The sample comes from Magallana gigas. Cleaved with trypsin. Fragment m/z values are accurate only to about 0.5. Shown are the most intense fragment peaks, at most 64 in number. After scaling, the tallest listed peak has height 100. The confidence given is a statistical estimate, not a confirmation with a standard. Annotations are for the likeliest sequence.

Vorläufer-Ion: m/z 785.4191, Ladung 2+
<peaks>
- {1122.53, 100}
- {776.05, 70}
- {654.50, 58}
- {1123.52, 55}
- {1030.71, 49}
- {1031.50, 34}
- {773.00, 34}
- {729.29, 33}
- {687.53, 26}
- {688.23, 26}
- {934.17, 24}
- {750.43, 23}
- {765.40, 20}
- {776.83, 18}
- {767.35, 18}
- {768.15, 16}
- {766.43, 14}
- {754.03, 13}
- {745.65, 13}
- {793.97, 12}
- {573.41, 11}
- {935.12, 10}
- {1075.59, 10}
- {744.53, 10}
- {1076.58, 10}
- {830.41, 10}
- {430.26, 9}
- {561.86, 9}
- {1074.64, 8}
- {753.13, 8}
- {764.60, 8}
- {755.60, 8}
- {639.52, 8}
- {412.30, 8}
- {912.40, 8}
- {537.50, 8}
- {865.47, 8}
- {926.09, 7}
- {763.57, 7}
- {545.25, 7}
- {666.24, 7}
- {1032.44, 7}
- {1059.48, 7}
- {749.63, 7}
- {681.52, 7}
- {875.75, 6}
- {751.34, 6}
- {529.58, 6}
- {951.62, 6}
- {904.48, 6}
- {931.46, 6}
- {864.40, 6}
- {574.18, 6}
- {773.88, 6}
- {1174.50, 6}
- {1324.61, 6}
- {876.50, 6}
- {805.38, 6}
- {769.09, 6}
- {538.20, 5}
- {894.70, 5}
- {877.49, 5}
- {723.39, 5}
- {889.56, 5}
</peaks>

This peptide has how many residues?
The peptide has 13 residues.

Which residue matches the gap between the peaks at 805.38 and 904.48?
The peaks are 99.10 apart, matching valine (V) with residue mass 99.07.

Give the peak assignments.
538.20,y4
666.24,y5 +Q
765.40,y6 +V
912.40,y7 +F
1122.53,y9 +PL
561.86,y9²⁺
654.50,y11²⁺ +GK
545.25,b5
805.38,b7 +LF
904.48,b8 +V
1324.61,b11 +QYE
430.26,b4-H2O
776.05,prec-H2O²⁺
1123.52,y9 iso1

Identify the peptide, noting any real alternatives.
1. FDGKPLFVQYEVK - 99%

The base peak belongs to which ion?
Peak at m/z 1122.53, assigned y9: the last 9 residues (PLFVQYEVK), charge 1+.

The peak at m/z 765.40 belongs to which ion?
Ion y6 is the peak at m/z 765.40: the last 6 residues (VQYEVK), charge 1+.